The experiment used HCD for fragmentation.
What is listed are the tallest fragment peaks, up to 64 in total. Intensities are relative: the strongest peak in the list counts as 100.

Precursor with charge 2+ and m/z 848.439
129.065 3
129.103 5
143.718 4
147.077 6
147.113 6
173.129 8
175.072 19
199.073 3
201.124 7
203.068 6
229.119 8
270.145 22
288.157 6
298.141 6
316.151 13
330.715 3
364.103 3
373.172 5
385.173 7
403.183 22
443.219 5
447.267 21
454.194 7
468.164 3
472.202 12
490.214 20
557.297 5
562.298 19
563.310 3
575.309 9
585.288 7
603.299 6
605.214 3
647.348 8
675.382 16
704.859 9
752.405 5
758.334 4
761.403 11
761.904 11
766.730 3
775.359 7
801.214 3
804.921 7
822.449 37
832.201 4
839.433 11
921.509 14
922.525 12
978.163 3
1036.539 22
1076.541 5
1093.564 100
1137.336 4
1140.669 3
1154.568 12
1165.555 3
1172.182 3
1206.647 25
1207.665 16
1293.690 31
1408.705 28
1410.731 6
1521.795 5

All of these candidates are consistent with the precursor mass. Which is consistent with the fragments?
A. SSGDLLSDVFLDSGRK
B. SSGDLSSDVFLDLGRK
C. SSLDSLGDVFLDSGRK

C, that is, SSLDSLGDVFLDSGRK. The b and y ions that match come to 12 for A, 7 for B and 22 for C.

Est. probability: 90%
Peak assignments: 147.113 = y1, 447.267 = y4, 562.298 = y5, 675.382 = y6, 822.449 = y7, 921.509 = y8, 1036.539 = y9, 1093.564 = y10, 1206.647 = y11, 1293.690 = y12, 647.348 = y12++, 1408.705 = y13, 704.859 = y13++, 1521.795 = y14, 761.403 = y14++, 804.921 = y15++, 175.072 = b2, 288.157 = b3, 403.183 = b4, 490.214 = b5, 603.299 = b6, 775.359 = b8, 129.103 = y1-H2O, 1076.541 = y10-NH3, 752.405 = y14-H2O++, 270.145 = b3-H2O, 385.173 = b4-H2O, 472.202 = b5-H2O, 585.288 = b6-H2O, 147.077 = a2, 575.309 = a6, 839.433 = prec-H2O++, 173.129 = int(SL-CO), 201.124 = int(SL), 203.068 = int(DS), 229.119 = int(LD), 298.141 = int(SLD-H2O), 316.151 = int(SLD), 373.172 = int(DSLG), 761.904 = y14++ isotope